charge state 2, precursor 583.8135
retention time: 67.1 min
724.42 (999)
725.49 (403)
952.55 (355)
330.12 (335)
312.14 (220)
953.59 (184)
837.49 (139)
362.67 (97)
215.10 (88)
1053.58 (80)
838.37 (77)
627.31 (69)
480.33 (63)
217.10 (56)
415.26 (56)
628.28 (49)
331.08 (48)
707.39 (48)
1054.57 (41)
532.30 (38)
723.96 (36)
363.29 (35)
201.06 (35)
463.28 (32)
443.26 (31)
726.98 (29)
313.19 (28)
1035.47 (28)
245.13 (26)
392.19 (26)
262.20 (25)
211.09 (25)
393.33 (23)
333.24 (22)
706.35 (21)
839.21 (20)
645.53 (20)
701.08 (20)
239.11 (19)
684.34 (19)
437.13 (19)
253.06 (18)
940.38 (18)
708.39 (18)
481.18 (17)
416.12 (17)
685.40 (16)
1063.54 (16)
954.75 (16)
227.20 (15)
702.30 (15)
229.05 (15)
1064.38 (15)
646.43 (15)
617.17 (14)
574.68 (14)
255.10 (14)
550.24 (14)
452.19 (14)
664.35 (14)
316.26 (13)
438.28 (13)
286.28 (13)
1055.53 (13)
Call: LTDLPFFASR
Probability: 0.99
Next best: none
Modified residues: none
Theoretical neutral mass: 1165.6132 Da
Share of listed intensity explained: 80%
Backbone bonds with an ion: 8 of 9
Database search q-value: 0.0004
Neutral mass: 1165.612 Da
Termini: one end was not made by the enzyme
Matched peaks: 215.10 -> b2, 245.13 -> y2-NH3, 262.20 -> y2, 312.14 -> b3-H2O, 330.12 -> b3, 333.24 -> y3, 362.67 -> y6 2+, 415.26 -> a4, 443.26 -> b4, 463.28 -> y4-NH3, 480.33 -> y4, 481.18 -> y4 iso1, 627.31 -> y5, 706.35 -> y6-H2O, 707.39 -> y6-NH3, 708.39 -> y6-NH3 iso1, 724.42 -> y6, 725.49 -> y6 iso1, 837.49 -> y7, 838.37 -> y7 iso1, 952.55 -> y8, 953.59 -> y8 iso1, 1035.47 -> y9-H2O, 1053.58 -> y9, 1054.57 -> y9 iso1

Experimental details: The biological material was derived from Arabidopsis thaliana. The sample: genotype: DCS6 overexpression (YFP tag); treatment: immunoprecipitation bait DCS6 (YFP tag). Peptides were produced with trypsin as the protease. Instrument: Orbitrap Fusion, HCD. Fragment m/z values are accurate only to about 0.5.